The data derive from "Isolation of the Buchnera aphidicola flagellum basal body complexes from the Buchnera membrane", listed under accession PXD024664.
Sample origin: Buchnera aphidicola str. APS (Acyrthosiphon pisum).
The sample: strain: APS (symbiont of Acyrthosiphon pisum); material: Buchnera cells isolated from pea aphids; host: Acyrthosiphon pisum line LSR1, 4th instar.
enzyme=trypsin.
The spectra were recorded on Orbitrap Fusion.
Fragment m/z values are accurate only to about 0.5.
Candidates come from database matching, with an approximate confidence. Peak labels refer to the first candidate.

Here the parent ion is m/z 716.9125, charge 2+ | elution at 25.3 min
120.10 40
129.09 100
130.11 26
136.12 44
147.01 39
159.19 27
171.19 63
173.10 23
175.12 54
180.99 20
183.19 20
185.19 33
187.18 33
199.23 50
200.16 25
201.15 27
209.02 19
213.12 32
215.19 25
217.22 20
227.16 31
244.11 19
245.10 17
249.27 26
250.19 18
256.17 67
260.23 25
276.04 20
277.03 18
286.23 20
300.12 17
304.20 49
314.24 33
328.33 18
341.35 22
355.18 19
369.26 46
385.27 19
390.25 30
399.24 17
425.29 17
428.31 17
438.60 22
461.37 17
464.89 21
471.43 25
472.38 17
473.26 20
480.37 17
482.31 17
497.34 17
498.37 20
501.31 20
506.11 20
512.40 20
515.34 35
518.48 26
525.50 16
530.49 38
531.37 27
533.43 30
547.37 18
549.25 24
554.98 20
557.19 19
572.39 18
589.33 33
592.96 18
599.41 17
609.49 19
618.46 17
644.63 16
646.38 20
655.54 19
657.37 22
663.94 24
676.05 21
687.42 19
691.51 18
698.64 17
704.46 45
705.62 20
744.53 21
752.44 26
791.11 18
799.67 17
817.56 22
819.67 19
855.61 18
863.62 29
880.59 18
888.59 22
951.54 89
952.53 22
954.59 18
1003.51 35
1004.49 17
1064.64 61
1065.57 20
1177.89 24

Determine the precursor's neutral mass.
(m/z − 1.00728) × 2 = 1431.810 Da.

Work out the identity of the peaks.
147.01 = y1 +K, 276.04 = y2 +E, 390.25 = y3 +N, 752.44 = y6 +SFK, 880.59 = y7 +Q, 951.54 = y8 +A, 1064.64 = y9 +I, 589.33 = y10 2+ +L, 256.17 = b3 +AAI, 369.26 = b4 +L, 482.31 = b5 +I, 129.09 = y1-H2O, 501.31 = y4-NH3, 120.10 = immonium F, 952.53 = y8 iso1, 1065.57 = y9 iso1

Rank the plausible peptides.
AAILIAQSFKNEK
Est. probability: 0.99

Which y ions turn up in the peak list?
y1, y2, y3, y6, y7, y8, y9 and y10.

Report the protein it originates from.
Phosphoheptose isomerase (gmhA, P57338), residues 33 to 45.

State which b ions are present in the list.
b3, b4 and b5.

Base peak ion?
The peak at m/z 129.09 is the ion y1-H2O, which here means the last residue (K), charge 1+ after loss of water.